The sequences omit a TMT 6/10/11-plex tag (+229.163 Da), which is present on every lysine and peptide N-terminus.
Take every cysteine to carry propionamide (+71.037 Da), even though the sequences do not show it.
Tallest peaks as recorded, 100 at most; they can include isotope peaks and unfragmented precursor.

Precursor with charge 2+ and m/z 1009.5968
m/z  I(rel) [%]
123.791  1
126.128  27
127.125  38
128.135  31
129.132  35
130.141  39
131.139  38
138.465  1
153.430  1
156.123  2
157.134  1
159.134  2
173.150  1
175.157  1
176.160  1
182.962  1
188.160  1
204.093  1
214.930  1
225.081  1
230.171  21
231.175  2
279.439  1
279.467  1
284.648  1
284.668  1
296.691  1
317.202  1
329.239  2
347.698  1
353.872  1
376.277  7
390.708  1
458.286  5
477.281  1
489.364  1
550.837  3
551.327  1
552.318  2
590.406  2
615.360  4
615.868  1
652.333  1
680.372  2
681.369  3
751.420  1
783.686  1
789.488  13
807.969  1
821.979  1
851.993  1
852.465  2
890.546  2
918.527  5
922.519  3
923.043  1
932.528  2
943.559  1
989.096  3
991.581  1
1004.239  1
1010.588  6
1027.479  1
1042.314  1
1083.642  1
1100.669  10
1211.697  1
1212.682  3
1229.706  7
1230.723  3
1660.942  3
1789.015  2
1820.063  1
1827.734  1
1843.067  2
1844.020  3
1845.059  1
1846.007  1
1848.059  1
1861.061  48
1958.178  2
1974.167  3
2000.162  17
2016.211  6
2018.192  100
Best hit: SKDEPQRETLK [99%]
Intensity explained: 71%
Bond coverage: 6 of 10
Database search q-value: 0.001
Source protein: CD9 antigen (Cd9, P40240)
Residues whose order the peaks leave open: K2-D3, P5-E8
Annotated peaks: 2018.192 [precursor], 130.141 [reporter ion], 127.125 [reporter ion], 131.139 [reporter ion], 129.132 [reporter ion], 128.135 [reporter ion], 126.128 [reporter ion], 230.171 [tag ion], 789.488 [b3], 1100.669 [y7], 376.277 [y1], 1229.706 [y8], 918.527 [b4], 615.360 [y8^2], 550.837 [y7^2], 1212.682 [y8-17], 590.406 [y3], 231.175 [tag ion iso1], 1083.642 [y7-17], 489.364 [y2], 821.979 [b10^2], 317.202 [b1], 1211.697 [y8-18]

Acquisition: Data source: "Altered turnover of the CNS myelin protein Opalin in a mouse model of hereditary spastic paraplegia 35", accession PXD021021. The sample under study is from Mus musculus. Sample conditions: material: brain myelin; mixed conditions: wild type and FA2H knockout at 6, 13 and 17 months. Proteins were proteolysed with trypsin. The experiment used LTQ Orbitrap Velos as its mass spectrometer. Multiply charged fragments may be listed at their singly charged m/z, since the data were charge-deconvoluted.